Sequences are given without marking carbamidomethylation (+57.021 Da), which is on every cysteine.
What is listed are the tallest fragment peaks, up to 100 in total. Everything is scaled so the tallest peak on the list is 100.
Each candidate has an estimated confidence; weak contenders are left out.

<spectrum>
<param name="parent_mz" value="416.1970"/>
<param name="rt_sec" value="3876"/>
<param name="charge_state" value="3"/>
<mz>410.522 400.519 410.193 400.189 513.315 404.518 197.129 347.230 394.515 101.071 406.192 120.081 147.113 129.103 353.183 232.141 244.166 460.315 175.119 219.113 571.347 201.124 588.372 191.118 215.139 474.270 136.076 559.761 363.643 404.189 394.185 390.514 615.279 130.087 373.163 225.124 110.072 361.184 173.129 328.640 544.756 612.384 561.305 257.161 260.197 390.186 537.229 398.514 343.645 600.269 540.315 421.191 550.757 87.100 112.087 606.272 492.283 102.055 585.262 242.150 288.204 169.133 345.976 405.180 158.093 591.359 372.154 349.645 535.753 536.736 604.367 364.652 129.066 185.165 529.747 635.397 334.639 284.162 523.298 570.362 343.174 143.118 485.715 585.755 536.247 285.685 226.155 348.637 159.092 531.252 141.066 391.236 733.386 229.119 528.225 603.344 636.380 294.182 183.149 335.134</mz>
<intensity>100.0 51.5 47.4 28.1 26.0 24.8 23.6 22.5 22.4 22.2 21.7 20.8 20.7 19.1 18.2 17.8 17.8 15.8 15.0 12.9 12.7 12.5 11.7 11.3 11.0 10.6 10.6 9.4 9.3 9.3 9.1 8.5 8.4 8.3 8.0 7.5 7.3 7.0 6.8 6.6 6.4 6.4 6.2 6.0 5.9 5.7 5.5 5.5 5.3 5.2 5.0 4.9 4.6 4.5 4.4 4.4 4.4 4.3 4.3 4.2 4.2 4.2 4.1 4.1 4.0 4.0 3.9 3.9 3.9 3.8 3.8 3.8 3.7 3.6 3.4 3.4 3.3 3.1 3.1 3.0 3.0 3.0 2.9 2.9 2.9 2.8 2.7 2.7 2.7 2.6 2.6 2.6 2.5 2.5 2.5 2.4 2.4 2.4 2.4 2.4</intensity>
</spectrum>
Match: unassigned

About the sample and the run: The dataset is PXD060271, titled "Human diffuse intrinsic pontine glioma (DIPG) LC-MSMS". Sample origin: Homo sapiens. Cleaved with trypsin. Mass spectrometer: Q Exactive HF. Fragmentation method: HCD.